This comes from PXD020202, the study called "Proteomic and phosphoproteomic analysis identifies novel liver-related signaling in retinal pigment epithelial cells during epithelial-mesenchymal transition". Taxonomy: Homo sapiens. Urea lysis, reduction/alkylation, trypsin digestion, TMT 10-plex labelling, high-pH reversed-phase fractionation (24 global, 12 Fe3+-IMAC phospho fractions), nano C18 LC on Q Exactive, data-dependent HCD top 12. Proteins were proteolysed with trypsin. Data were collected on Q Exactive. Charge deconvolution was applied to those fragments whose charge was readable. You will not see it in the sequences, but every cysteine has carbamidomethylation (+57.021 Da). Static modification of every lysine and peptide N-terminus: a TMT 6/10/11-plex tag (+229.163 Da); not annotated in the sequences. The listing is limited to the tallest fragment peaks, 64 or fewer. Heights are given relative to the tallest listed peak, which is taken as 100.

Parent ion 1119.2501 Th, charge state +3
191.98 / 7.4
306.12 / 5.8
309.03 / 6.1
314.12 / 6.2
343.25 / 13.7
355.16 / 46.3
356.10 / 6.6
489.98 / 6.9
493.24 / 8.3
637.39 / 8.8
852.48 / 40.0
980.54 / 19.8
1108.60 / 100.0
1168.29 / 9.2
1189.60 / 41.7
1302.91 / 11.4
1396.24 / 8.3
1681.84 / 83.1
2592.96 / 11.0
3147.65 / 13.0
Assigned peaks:
1681.84 → y16
343.25 → b1 +L
637.39 → b3 +FF
852.48 → b5 +SQ
980.54 → b6 +Q
1108.60 → b7 +Q
355.16 → int QPE
Best match: LFFSQQQPEQLVPGPGPAPM[+15.9949]PSDFQVLR, 0.35; LFFSQQQPEQLVPGP[+15.9949]GPAPMPSDFQVLR, 0.10; LFFSQQQPEQLVP[+15.9949]GPGPAPMPSDFQVLR, 0.10; something else, 0.45
The peaks do not settle the modification site.